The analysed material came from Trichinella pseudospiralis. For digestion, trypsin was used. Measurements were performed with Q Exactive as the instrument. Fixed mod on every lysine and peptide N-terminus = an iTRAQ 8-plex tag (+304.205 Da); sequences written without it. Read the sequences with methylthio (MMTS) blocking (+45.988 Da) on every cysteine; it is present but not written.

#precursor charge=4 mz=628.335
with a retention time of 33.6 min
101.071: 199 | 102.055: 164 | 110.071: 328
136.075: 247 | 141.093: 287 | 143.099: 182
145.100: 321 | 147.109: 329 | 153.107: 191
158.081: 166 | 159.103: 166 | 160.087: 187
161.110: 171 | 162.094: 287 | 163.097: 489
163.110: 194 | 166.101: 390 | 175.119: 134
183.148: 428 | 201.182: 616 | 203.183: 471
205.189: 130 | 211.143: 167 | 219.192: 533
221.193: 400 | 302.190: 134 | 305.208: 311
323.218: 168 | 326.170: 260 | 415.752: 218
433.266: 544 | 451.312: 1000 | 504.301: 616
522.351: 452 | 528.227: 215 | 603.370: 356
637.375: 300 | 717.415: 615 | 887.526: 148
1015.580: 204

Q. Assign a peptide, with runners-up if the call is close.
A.
1. QAVNLGQPLDSDETTDAK, probability 99%

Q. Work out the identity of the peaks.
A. 101.07 immonium Q; 102.06 immonium E; 305.21 tag ion; 326.17 internal-PLD; 433.27 b1+; 451.31 y1+; 504.30 b2+; 522.35 y2+; 528.23 internal-PLDSD; 603.37 b3+; 637.38 y3+; 717.42 b4+; 887.53 b6+; 1015.58 b7+

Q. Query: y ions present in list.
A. y1, y2 and y3.

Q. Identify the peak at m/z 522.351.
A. You are looking at y2+ at m/z 522.351, which corresponds to the last 2 residues (AK), charge 1+.

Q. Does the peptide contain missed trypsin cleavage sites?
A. No.

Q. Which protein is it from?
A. Transmembrane protease serine 3 (Tmprss3, A0A0V1K2U1), residues 404 to 421; number of other genes with the same peptide: 1.